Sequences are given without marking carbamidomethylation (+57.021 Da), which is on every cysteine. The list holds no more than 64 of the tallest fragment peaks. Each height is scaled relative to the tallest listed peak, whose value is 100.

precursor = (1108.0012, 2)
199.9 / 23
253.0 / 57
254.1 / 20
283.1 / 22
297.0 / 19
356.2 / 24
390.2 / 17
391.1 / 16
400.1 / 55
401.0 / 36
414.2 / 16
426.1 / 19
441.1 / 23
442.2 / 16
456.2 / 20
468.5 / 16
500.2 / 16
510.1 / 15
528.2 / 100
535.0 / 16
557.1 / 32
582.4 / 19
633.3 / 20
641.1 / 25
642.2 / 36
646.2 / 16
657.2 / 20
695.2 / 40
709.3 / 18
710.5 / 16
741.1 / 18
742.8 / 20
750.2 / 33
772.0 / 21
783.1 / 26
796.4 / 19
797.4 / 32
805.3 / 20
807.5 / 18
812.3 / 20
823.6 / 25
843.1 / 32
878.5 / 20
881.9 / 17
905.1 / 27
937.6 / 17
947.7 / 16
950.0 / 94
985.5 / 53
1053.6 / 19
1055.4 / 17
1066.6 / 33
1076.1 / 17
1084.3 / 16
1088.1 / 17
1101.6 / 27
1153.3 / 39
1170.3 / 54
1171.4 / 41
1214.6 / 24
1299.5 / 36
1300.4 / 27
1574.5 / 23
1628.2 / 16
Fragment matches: b(2) (253.0); b(3) (400.1); a(4) (500.2); b(4)-H2O (510.1); b(4) (528.2); b(5) (641.1); b(15)^2 (985.5); y(8)-H2O (1055.4); y(9) (1170.3); y(9) M+1 (1171.4); y(10) (1299.5); y(10) M+1 (1300.4); y(12) (1574.5)
Proposed peptide: DHFQLFQEPEYQEMFAR [highly likely]
Calculated monoisotopic mass: 2213.9840 Da
Precursor error: +1.7 ppm
Bonds covered: 7 of 16
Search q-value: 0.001
Source protein: Nitrogenase molybdenum-iron protein beta chain (nifK, O84930)
Organism: Trichodesmium erythraeum
Precursor neutral mass: 2213.988 Da
Order not fixed by the main ion series: D1-H2, F6-Q7, P9-F15, A16-R17

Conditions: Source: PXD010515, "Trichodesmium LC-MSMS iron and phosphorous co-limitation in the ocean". Sample source (organism): Trichodesmium erythraeum IMS101. Recorded for this sample: strain: IMS101. Digestion: trypsin. MS used: Orbitrap Fusion. Low-resolution MS/MS; allow 0.5 m/z on fragment masses.